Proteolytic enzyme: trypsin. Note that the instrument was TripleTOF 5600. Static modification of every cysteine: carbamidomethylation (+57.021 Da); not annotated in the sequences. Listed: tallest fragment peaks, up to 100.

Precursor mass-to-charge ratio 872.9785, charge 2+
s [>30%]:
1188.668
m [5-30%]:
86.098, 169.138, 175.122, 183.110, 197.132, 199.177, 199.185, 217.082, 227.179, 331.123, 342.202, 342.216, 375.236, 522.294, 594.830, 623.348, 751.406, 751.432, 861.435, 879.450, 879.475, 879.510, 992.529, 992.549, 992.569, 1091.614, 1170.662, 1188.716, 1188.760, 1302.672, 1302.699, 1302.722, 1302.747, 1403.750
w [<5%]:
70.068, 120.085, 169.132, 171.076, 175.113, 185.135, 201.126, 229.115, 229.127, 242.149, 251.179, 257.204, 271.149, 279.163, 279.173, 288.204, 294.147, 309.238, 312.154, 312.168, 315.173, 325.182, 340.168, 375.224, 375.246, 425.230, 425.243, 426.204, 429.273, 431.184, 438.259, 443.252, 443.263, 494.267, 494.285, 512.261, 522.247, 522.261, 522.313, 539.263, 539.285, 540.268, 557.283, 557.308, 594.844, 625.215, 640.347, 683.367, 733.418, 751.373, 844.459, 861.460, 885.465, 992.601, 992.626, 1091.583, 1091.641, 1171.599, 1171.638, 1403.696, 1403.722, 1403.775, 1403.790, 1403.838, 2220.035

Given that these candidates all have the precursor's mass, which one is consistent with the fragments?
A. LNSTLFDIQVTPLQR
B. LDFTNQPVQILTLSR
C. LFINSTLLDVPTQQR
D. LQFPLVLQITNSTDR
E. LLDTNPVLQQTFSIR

E: LLDTNPVLQQTFSIR.

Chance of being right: 0.99
Matched peaks: 175.122 [y1], 288.204 [y2], 375.236 [y3], 522.294 [y4], 623.348 [y5], 751.406 [y6], 879.475 [y7], 992.549 [y8], 1091.614 [y9], 1188.668 [y10], 594.844 [y10 2+], 1302.722 [y11], 1403.775 [y12], 227.179 [b2], 342.202 [b3], 443.252 [b4], 557.283 [b5], 861.460 [y7-H2O], 1170.662 [y10-H2O], 1171.638 [y10-NH3], 751.373 [y13-NH3 2+], 425.243 [b4-H2O], 539.285 [b5-H2O], 540.268 [b5-NH3], 199.177 [a2], 201.126 [int(SI)], 217.082 [int(DT)], 242.149 [int(LQ)], 331.123 [int(DTN)], 70.068 [imm P], 86.098 [imm L/I]